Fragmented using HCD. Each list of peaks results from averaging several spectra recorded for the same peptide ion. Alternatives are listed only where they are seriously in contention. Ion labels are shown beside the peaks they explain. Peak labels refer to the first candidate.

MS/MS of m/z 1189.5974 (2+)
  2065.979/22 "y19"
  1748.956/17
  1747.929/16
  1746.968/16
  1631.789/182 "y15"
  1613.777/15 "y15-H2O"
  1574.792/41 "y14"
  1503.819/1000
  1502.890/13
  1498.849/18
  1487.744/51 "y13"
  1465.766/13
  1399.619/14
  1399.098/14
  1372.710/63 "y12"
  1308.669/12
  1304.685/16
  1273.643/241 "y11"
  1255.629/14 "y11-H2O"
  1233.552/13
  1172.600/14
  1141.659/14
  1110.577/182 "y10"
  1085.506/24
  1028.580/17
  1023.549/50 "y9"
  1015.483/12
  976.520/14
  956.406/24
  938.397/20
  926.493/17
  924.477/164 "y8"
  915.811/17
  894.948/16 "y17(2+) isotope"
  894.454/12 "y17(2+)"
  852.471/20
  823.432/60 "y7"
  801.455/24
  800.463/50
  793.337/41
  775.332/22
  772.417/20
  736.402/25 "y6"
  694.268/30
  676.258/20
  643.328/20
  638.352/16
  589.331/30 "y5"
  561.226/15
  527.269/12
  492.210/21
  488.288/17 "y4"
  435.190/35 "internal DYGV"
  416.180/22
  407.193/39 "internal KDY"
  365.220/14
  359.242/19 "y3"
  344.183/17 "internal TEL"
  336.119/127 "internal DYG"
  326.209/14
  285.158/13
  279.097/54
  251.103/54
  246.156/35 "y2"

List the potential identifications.
LAKDYGVGSDVYSVTSFTELAR
Match probability: 99%